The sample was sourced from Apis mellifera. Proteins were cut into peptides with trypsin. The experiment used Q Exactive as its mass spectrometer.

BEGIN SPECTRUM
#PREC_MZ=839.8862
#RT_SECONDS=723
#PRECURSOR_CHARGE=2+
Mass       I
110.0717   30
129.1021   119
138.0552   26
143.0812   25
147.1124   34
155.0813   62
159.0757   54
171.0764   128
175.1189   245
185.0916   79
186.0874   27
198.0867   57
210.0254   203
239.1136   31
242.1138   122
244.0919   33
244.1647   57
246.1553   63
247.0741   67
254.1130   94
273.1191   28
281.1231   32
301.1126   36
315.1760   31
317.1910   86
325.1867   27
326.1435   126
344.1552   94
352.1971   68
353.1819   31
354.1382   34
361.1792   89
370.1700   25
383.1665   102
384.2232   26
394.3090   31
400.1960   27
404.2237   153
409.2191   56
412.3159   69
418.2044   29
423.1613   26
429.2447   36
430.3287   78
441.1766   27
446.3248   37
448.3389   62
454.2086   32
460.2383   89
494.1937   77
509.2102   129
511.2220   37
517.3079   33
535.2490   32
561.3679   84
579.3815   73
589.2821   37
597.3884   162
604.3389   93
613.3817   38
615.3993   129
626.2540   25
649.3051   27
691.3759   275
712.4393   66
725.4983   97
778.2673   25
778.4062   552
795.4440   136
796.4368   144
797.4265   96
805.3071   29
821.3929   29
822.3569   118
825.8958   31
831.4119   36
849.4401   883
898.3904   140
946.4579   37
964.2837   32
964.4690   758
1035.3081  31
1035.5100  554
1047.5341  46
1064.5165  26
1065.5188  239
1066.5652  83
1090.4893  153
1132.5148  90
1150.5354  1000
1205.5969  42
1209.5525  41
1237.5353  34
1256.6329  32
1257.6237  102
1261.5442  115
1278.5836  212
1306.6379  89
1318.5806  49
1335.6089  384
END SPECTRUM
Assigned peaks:
m/z 143.08: int AA
m/z 159.08: int GT
m/z 175.12: y1
m/z 186.09: b3
m/z 244.09: int QD
m/z 246.16: y2
m/z 273.12: int GGGT
m/z 301.11: int GQD
m/z 317.19: y3
m/z 326.14: b5-18
m/z 344.16: b5
m/z 383.17: b6-18
m/z 404.22: y4
m/z 511.22: b7-18
m/z 517.31: y5
m/z 604.34: y6
m/z 626.25: b8-18
m/z 691.38: y7
m/z 778.41: y8
m/z 849.44: y9
m/z 946.46: y10-18
m/z 964.47: y10
m/z 1035.51: y11
m/z 1132.51: y12-18
m/z 1150.54: y12
m/z 1261.54: y13-17
m/z 1278.58: y13
m/z 1318.58: y14-17
m/z 1335.61: y14
Candidate: AGGGTGQDADASSSLSAAR
Probability correct: 0.99
Lower-ranked matches: none in contention
PTMs: none
Calculated monoisotopic mass: 1677.7554 Da
Error: +1.4 ppm
Explained intensity: 56%
Bond coverage: 15 of 18
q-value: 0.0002
Precursor neutral mass: 1677.758 Da
Residues whose order the peaks leave open: A1-G3, G4-T5